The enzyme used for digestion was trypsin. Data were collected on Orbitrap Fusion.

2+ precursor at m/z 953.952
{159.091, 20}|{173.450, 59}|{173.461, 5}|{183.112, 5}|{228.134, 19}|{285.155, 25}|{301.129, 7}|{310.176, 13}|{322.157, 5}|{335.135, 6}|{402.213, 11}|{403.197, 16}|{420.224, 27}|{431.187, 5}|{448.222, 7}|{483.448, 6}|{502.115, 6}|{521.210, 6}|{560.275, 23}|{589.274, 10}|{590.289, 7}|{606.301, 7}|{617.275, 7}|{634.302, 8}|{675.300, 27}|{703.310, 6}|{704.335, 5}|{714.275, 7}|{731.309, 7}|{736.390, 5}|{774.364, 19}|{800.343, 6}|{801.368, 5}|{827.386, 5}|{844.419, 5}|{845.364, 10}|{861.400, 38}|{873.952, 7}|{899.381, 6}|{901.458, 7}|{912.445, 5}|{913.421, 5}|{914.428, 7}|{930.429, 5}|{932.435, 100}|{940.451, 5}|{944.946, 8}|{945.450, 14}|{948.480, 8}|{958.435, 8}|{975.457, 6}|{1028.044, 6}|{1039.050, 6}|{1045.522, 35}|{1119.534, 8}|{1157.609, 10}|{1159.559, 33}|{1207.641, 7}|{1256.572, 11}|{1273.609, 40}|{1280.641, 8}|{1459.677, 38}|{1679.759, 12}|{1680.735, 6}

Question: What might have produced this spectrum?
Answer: LNGYWNNIASVDSYYK
ID confidence: 99%
Competing matches: none

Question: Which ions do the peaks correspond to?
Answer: 159.091 -> Imm-W | 228.134 -> b2 | 285.155 -> b3 | 301.129 -> int. WN | 310.176 -> y2 | 335.135 -> int. NGY | 420.224 -> a4 | 431.187 -> b4-17 | 448.222 -> b4 | 521.210 -> int. NGYW | 560.275 -> y4 | 606.301 -> a5 | 617.275 -> b5-17 | 634.302 -> b5 | 675.300 -> y5 | 731.309 -> b6-17 | 774.364 -> y6 | 845.364 -> b7-17 | 861.400 -> y7 | 914.428 -> y8-18 | 932.435 -> y8 | 944.946 -> precursor-18^2+ | 945.450 -> precursor-17^2+ | 958.435 -> b8-17 | 975.457 -> b8 | 1045.522 -> y9 | 1159.559 -> y10 | 1256.572 -> y11-17 | 1273.609 -> y11 | 1459.677 -> y12 | 1679.759 -> y14

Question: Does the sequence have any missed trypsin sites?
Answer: No.

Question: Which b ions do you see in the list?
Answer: b2, b3, b4, b5 and b8.

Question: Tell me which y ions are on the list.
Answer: y2, y4, y5, y6, y7, y8, y9, y10, y11, y12 and y14.

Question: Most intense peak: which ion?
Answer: That's y8 at m/z 932.435, in other words the last 8 residues (ASVDSYYK), charge 1+.